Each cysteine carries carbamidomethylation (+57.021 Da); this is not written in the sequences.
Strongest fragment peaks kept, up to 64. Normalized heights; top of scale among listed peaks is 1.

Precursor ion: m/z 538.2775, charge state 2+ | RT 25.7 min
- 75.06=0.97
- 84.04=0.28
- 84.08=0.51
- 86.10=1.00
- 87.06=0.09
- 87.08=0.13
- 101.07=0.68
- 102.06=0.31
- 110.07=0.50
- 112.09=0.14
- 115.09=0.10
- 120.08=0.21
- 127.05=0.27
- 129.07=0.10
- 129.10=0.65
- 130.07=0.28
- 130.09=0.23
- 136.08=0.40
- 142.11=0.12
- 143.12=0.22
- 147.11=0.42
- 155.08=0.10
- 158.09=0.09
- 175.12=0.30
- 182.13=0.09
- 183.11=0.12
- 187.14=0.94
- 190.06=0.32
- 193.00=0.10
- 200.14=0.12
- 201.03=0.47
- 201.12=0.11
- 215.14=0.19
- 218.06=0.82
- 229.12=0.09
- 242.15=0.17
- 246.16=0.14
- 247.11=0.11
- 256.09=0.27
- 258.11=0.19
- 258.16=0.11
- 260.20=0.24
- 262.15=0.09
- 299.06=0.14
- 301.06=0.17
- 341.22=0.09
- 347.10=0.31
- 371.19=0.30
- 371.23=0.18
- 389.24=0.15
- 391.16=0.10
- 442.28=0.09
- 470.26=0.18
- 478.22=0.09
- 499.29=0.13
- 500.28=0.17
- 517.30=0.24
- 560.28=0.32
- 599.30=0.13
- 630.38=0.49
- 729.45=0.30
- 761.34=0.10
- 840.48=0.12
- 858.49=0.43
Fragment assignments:
mz,ion
86.10,imm. L/I
218.06,b2
101.07,imm. Q
129.10,y1-H2O
84.08,imm. K-NH3
630.38,y5
858.49,y7
147.11,y1
190.06,a2
102.06,imm. E
347.10,b3
729.45,y6
371.19,internal IQE
84.04,imm. E-H2O
260.20,y2
517.30,y4
130.09,y1-NH3
470.26,internal EVIQ
371.23,y3-H2O
500.28,y4-NH3
389.24,y3
499.29,y4-H2O
840.48,y7-H2O
341.22,internal VIQ
Proposed sequence: GCEVIQEIK (confidence 99%)
Molecular formula: C45H78N12O16S | Monoisotopic mass: 1074.5379 Da | Mass error: +2.3 ppm | Share of listed intensity explained: 50% | Bonds covered: 7 of 8 | Source protein: RNA-binding protein RO60 (RO60, P10155) | Order not fixed by the main ion series: G1-C2

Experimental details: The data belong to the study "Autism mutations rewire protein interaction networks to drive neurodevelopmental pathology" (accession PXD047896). Taxonomy: Homo sapiens. Strep-tag affinity purification on MagStrep beads (KingFisher), on-bead reduction, alkylation and trypsin digestion, C18 desalting; NPC lysates processed by SP3 with Lys-C/trypsin; label-free LC-MS/MS on Orbitrap Fusion Lumos. Conditions of this sample: method: Orbitrap Fusion Lumos, label-free. Enzymatic digestion was performed using trypsin. Peptide fragmentation: HCD.